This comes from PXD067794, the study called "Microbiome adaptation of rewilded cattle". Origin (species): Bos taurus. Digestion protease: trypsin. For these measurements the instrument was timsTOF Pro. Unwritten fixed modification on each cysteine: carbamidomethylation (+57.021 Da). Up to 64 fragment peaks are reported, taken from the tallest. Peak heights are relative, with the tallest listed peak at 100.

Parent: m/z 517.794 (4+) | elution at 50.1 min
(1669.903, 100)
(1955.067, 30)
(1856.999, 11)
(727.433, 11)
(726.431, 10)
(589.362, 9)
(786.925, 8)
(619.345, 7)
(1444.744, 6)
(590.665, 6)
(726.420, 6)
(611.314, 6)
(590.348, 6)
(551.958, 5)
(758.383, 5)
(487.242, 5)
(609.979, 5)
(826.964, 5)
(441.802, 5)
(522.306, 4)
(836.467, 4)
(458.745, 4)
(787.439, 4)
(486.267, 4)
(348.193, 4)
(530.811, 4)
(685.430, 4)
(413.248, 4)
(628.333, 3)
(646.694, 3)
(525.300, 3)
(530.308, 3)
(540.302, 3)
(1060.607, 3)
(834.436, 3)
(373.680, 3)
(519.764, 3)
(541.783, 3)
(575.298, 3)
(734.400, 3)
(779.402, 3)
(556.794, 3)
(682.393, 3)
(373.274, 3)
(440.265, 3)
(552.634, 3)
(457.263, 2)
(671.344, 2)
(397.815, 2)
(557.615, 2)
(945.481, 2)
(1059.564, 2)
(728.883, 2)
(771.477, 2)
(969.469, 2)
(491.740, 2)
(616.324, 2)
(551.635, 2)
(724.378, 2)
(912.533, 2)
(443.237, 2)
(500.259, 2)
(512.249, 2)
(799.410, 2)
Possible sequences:
- IVSVPKDNGVFSVHITSLR, 0.99
Modified residues: none
Molecular formula: C93H154N26O27
Calculated mass: 2067.1477 Da
Matched intensity: 53%
Backbone bonds with an ion: 10 of 18
From protein: Polymeric immunoglobulin receptor (PIGR, P81265)
Location: 297-315
Protein's organism: Bos taurus
Stretches of unproven order: S3-V4, D7-V10, I15-R19
Peak annotations:
(1669.903, 100) "y15"
(1955.067, 30) "y18"
(1856.999, 11) "?"
(727.433, 11) "?"
(726.431, 10) "y6"
(589.362, 9) "y5"
(786.925, 8) "y14++"
(619.345, 7) "y17+++"
(1444.744, 6) "y13"
(590.665, 6) "?"
(726.420, 6) "?"
(611.314, 6) "internal-PKDNGV"
(590.348, 6) "?"
(551.958, 5) "?"
(758.383, 5) "?"
(487.242, 5) "?"
(609.979, 5) "?"
(826.964, 5) "?"
(441.802, 5) "?"
(522.306, 4) "?"
(836.467, 4) "b8-NH3"
(458.745, 4) "?"
(787.439, 4) "?"
(486.267, 4) "?"
(348.193, 4) "?"
(530.811, 4) "y9++ iso1"
(685.430, 4) "?"
(413.248, 4) "y7++"
(628.333, 3) "?"
(646.694, 3) "?"
(525.300, 3) "?"
(530.308, 3) "y9++"
(540.302, 3) "?"
(1060.607, 3) "?"
(834.436, 3) "?"
(373.680, 3) "?"
(519.764, 3) "?"
(541.783, 3) "?"
(575.298, 3) "?"
(734.400, 3) "?"
(779.402, 3) "?"
(556.794, 3) "?"
(682.393, 3) "?"
(373.274, 3) "?"
(440.265, 3) "?"
(552.634, 3) "?"
(457.263, 2) "?"
(671.344, 2) "?"
(397.815, 2) "?"
(557.615, 2) "?"
(945.481, 2) "?"
(1059.564, 2) "?"
(728.883, 2) "?"
(771.477, 2) "?"
(969.469, 2) "?"
(491.740, 2) "?"
(616.324, 2) "?"
(551.635, 2) "?"
(724.378, 2) "?"
(912.533, 2) "y8"
(443.237, 2) "?"
(500.259, 2) "?"
(512.249, 2) "internal-PKDNG"
(799.410, 2) "?"